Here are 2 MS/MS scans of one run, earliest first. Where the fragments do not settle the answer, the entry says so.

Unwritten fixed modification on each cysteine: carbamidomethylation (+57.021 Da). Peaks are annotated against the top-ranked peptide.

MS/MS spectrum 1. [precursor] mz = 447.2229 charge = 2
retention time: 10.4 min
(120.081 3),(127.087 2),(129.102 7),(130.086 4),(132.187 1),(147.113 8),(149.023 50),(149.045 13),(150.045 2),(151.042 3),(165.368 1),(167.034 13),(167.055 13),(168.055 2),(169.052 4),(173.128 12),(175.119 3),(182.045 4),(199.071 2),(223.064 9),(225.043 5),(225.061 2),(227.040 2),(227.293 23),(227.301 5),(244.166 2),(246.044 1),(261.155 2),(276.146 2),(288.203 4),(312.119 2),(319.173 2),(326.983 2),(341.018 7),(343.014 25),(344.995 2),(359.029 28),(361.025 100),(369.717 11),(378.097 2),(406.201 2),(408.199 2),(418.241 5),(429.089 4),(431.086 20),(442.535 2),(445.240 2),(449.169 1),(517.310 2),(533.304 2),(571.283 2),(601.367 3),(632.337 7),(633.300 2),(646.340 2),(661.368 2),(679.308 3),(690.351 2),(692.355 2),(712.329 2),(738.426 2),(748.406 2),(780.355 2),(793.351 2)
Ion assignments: -
Call: unassigned
Seems to contain ions of: DM(+15.99)DVVSGR (2+), giving y1 175.119, y3 319.173, b3 378.097, y4 418.241, y5 517.310, y6 632.337

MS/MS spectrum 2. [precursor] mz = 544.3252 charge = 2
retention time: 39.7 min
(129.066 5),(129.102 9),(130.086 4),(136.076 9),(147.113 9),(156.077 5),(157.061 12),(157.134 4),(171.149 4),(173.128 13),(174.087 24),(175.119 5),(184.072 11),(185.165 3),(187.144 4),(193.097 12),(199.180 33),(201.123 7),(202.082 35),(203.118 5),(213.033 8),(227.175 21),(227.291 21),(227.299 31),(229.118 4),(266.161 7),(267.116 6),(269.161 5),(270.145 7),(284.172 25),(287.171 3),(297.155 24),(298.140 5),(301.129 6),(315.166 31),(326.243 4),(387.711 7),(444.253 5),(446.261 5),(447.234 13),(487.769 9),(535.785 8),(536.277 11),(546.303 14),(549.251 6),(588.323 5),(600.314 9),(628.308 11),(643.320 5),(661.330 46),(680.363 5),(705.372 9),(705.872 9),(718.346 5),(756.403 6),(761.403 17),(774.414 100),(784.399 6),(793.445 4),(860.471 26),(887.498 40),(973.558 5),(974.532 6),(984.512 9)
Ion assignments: -
Call: no peptide assigned

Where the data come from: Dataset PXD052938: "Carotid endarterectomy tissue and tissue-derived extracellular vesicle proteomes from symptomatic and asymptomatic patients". Biological source: Homo sapiens. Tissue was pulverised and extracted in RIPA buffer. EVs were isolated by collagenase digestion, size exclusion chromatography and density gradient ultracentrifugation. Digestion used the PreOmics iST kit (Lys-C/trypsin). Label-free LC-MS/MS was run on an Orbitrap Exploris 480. The proteins underwent trypsin digestion. Acquired on Orbitrap Exploris 480 with HCD.